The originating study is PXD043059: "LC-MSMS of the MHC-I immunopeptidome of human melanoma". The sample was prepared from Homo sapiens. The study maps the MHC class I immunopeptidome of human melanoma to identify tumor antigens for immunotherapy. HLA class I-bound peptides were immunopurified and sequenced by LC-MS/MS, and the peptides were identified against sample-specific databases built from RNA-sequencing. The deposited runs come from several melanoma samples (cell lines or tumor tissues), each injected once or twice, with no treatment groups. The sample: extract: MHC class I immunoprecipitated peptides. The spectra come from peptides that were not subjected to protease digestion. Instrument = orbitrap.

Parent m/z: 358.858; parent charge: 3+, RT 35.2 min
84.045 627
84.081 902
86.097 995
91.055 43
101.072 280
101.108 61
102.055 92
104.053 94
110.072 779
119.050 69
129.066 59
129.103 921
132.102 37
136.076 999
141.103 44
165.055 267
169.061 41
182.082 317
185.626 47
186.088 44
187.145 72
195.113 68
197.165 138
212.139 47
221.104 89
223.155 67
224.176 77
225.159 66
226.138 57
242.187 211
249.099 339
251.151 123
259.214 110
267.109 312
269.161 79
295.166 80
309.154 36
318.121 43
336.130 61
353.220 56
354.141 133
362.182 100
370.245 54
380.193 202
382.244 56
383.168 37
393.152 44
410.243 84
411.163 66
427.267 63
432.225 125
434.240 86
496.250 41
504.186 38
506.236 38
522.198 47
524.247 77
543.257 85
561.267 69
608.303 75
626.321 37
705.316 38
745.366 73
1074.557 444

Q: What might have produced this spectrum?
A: KIQGSEHLY
How sure: almost certain, 99%
Also possible: -

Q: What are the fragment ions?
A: 136.076 = immonium Y, 86.097 = immonium L/I, 84.081 = immonium K-NH3, 110.072 = immonium H, 84.045 = immonium E-H2O, 1074.557 = parent, 182.082 = y1, 101.072 = immonium Q, 242.187 = b2, 380.193 = internal-EHL, 354.141 = internal-SEH, 432.225 = y3, 362.182 = internal-EHL-H2O, 102.055 = immonium E, 543.257 = y4-H2O, 410.243 = b4-NH3, 295.166 = y2, 224.176 = b2-H2O, 561.267 = y4, 225.159 = b2-NH3, 411.163 = internal-GSEH, 427.267 = b4, 336.130 = internal-SEH-H2O, 101.108 = a1, 353.220 = b3-NH3, 370.245 = b3, 185.626 = b3++, 705.316 = y6, 626.321 = b6-NH3

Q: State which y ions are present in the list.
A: y1, y2, y3, y4 and y6.

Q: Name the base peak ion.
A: Ion: immonium Y. m/z: 136.076. Corresponds to the immonium ion of tyrosine.

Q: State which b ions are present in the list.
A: b2, b3 and b4.

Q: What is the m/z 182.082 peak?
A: m/z: 182.082 | Ion: y1 | Description: the last residue (Y), charge 1+